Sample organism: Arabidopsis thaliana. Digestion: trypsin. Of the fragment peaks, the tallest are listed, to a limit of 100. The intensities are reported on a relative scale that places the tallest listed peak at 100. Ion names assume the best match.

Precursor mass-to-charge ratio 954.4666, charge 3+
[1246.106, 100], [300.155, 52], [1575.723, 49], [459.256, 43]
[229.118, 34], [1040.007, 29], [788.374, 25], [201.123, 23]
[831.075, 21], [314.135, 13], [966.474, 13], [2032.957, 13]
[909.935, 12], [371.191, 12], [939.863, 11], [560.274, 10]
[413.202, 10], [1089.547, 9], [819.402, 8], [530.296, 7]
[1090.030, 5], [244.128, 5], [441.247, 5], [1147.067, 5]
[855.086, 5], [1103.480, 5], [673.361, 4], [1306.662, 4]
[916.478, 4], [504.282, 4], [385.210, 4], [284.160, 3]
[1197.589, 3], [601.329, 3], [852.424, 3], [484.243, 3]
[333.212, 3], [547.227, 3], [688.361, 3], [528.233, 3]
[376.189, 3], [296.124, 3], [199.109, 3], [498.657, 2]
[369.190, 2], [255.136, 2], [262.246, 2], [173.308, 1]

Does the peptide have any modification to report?
No modifications to list.

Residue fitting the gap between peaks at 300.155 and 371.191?
Spacing 71.036 -> alanine (A), residue mass 71.037.

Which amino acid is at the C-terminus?
Lysine, symbol K.

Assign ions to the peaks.
199.11: int PT
201.12: a2
229.12: b2
244.13: int DK
296.12: int PTD-18
300.16: b3
314.14: int PTD
371.19: b4
376.19: int FID
413.20: int PTDV
441.25: y5-18
459.26: y5
504.28: int FIDK
530.30: y6
560.27: int PTDVF
601.33: y7
673.36: int PTDVFI
688.36: y8
788.37: y17^2
819.40: y9
852.42: y18^2
909.94: y19^2
966.47: y20^2
1040.01: y21^2
1089.55: y22^2
1147.07: y23^2
1197.59: y24^2
1246.11: y25^2
1575.72: y17

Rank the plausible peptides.
DLAAPTDVFIDKPPTGESSTMSAAPGTGK
Estimated confidence: 99%

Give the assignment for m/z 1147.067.
m/z 1147.067 is identified as y23^2, representing the last 23 residues (DVFIDKPPTGESSTMSAAPGTGK), charge 2+.

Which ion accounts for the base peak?
m/z 1246.106 is due to y25^2, that is, the last 25 residues (PTDVFIDKPPTGESSTMSAAPGTGK), charge 2+.